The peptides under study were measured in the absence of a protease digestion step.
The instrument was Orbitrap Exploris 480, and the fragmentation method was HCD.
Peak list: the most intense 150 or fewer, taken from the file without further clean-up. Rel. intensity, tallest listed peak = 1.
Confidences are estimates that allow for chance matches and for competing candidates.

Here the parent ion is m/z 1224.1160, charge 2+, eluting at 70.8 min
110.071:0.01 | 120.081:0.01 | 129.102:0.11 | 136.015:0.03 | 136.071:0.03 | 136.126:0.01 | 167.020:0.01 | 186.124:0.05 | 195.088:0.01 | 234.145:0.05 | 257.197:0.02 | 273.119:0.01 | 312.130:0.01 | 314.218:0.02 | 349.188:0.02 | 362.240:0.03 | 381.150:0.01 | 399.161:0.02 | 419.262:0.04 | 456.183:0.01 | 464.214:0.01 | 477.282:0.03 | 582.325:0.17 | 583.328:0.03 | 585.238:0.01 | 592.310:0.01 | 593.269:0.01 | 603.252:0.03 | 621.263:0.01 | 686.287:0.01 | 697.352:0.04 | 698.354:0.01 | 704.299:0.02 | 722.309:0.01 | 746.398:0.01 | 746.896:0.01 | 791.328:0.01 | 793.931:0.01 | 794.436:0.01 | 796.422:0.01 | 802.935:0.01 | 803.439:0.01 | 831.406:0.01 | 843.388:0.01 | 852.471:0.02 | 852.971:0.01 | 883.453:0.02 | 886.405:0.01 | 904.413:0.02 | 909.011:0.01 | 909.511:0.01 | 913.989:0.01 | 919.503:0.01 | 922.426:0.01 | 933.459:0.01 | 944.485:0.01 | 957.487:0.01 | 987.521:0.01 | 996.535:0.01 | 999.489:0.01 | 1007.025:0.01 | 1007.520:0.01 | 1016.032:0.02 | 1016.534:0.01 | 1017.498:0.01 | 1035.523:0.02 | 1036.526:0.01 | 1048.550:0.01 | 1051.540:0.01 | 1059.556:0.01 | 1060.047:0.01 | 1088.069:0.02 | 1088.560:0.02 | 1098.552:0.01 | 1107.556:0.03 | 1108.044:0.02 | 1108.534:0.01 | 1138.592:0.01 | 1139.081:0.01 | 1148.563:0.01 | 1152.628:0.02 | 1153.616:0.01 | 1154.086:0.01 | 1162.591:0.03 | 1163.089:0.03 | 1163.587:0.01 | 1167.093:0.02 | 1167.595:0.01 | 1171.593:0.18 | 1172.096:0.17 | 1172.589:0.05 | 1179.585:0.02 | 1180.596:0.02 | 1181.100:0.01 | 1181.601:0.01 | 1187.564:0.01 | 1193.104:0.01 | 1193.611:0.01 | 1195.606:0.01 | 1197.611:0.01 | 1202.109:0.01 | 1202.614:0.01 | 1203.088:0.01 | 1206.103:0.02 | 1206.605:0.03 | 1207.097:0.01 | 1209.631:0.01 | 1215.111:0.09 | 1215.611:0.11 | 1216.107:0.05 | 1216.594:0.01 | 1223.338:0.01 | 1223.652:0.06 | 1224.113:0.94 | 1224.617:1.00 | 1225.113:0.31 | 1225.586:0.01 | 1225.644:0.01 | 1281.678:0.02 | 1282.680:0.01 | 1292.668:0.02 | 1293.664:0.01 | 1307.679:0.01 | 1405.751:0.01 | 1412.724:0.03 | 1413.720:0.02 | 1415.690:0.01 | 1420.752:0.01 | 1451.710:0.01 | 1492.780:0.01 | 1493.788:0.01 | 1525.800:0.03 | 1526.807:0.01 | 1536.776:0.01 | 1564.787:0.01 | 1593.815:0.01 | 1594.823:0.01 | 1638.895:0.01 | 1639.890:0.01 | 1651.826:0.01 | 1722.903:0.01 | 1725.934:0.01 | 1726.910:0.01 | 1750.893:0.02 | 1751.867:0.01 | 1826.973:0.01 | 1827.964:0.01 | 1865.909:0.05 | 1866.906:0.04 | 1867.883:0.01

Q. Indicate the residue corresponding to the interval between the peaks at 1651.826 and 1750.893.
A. The difference is 99.067, which corresponds to valine (V), residue mass 99.068.

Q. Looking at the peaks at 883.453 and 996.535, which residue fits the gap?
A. Delta = 113.082; match: leucine or isoleucine (L/I) (residue mass 113.084).

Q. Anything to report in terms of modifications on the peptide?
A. Modifications to report: none.

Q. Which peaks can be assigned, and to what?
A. 234.145 y2, 362.240 y3, 419.262 y4, 582.325 y5, 697.352 y6, 796.422 y7, 883.453 y8, 996.535 y9, 1152.628 y10, 1281.678 y11, 1412.724 y12, 1525.800 y13, 1638.895 y14, 1725.934 y15, 1826.973 y16, 913.989 y16 2+, 987.521 y17 2+, 1016.032 y18 2+, 1059.556 y19 2+, 1088.069 y20 2+, 1138.592 y21 2+, 1167.093 y22 2+, 1195.606 y23 2+, 273.119 b4, 621.263 b8, 722.309 b9, 922.426 b11, 1035.523 b12, 1451.710 b15, 1564.787 b16, 1651.826 b17, 1750.893 b18, 1865.909 b19, 933.459 b19 2+, 1107.556 b22 2+, 1171.593 b23 2+, 1007.025 y18-H2O 2+, 312.130 b5-H2O, 399.161 b6-H2O, 456.183 b7-H2O, 603.252 b8-H2O, 704.299 b9-H2O, 791.328 b10-H2O, 904.413 b11-H2O, 1017.498 b12-H2O, 1098.552 b22-H2O 2+, 1162.591 b23-H2O 2+, 593.269 a8, 1007.520 a12, 1536.776 a16, 1215.111 p-H2O 2+, 1224.113 p 2+, 186.124 internal GK, 257.197 internal KK, 314.218 internal GKK, 349.188 internal YGK, 464.214 internal DYGK, 477.282 internal YGKK, 120.081 immonium F, 583.328 y5 isotope, 698.354 y6 isotope, 1016.534 y18 2+ isotope, 1036.526 b12 isotope, 1163.089 b23-H2O 2+ isotope, 1163.587 b23-H2O 2+ 2nd isotope, 1167.595 y22 2+ isotope, 1172.096 b23 2+ isotope, 1172.589 b23 2+ 2nd isotope, 1215.611 p-H2O 2+ isotope, 1216.107 p-H2O 2+ 2nd isotope, 1224.617 p 2+ isotope, 1225.113 p 2+ 2nd isotope, 1282.680 y11 isotope, 1413.720 y12 isotope, 1526.807 y13 isotope, 1639.890 y14 isotope, 1827.964 y16 isotope, 1866.906 b19 isotope

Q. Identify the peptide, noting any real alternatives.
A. GGGTGSGFTSLLMERLSVDYGKKS
Conf.: very high

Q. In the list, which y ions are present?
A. y2, y3, y4, y5, y6, y7, y8, y9, y10, y11, y12, y13, y14, y15, y16, y17, y18, y19, y20, y21, y22 and y23.

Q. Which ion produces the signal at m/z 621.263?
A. That's b8 at m/z 621.263, in other words the first 8 residues (GGGTGSGF), charge 1+.